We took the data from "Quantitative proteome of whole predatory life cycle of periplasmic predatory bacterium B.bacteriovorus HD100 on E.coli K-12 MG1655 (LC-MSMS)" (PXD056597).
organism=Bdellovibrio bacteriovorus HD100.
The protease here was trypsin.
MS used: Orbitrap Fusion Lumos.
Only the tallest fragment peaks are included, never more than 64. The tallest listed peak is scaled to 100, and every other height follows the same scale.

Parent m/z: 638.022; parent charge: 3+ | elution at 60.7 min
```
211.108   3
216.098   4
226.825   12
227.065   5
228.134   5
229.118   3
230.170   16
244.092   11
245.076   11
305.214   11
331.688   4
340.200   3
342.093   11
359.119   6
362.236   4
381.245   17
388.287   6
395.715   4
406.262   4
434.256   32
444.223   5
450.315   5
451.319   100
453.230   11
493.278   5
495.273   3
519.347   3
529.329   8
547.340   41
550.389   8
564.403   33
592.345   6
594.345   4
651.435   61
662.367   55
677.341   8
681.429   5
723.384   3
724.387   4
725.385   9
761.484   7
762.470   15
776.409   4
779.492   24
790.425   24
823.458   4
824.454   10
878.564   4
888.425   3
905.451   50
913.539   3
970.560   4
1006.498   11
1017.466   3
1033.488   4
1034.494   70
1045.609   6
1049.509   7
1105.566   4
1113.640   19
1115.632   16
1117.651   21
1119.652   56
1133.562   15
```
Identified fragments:
- y1 +K(tmtpro), 451.32
- y2 +L, 564.40
- y3 +S, 651.44
- y4 +Q, 779.49
- y5 +V, 878.56
- b1 +(tmtpro)-E, 434.26
- b2 +L, 547.34
- b3 +D, 662.37
- b4 +Q, 790.43
- b5 +D, 905.45
- b6 +E, 1034.49
- b7 +V, 1133.56
- y4-H2O, 761.48
- y4-NH3, 762.47
- y4-H2O(2+), 381.25
- b2-H2O, 529.33
- b5-NH3, 888.43
- b6-NH3, 1017.47
- a1, 406.26
- a2, 519.35
- a6, 1006.50
- a7, 1105.57
- int. QS, 216.10
- int. DE-H2O, 227.07
- int. VQ, 228.13
- int. LD, 229.12
- int. DQ, 244.09
- int. DE, 245.08
- int. DQD, 359.12
- whole tag, 305.21
Sequence: (tmtpro)-ELDQDEVQSLK(tmtpro)
Confidence: firm, 99%
Molecular formula: C70[13C]14H140N16[15N]4O29
Bond coverage: 10 of 10
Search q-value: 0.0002
From protein: Bdellovibrio beta-sandwich domain-containing protein (Bd1859, Q6MLZ4)
Residues: 415-425
Species: Bdellovibrio bacteriovorus
Precursor neutral mass: 1911.044 Da
Stretches of unproven order: none